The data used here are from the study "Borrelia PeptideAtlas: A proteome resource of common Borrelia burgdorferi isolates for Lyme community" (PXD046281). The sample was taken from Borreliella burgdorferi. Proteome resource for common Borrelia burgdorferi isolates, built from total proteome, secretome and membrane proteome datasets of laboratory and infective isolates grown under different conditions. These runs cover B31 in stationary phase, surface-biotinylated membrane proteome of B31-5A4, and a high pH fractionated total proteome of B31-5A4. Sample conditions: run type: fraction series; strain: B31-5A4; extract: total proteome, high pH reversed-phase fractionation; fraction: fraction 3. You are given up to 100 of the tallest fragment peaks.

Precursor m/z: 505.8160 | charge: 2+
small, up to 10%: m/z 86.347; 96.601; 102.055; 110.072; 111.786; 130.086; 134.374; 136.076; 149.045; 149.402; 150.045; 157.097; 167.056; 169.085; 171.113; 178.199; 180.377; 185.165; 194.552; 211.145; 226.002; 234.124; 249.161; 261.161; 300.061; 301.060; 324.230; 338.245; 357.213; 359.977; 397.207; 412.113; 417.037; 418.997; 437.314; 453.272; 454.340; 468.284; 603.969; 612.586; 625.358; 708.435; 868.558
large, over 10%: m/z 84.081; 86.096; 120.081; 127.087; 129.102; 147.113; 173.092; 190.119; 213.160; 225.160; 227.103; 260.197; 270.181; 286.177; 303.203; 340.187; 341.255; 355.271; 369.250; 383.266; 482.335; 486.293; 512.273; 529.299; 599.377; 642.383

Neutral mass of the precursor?
With 1.00728 as the proton mass, (m/z − 1.00728) × 2 = 1009.617 Da.

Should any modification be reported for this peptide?
Yes, specifically acetylation on the N-terminus and deamidation on N7.

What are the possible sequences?
(ac)-VKVLPGN(deam)LK
Probability: 99%

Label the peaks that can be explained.
immonium K-NH3 at 84.081, immonium L/I at 86.096, y(1)-H2O at 129.102, y(1)-NH3 at 130.086, y(1) at 147.113, y(2) at 260.197, b(2) at 270.181, a(3) at 341.255, y(3)-H2O at 357.213, b(3) at 369.250, a(4) at 454.340, b(4) at 482.335, y(5)-NH3 at 512.273, y(5) at 529.299, y(6)-NH3 at 625.358, y(6) at 642.383

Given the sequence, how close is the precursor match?
Using the theoretical m/z of 505.8159, one obtains an error of +0.3 ppm.

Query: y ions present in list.
y1, y2, y5 and y6.

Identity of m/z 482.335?
m/z 482.335 = b(4); the first 4 residues (VKVL), charge 1+.

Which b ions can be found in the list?
b2, b3 and b4.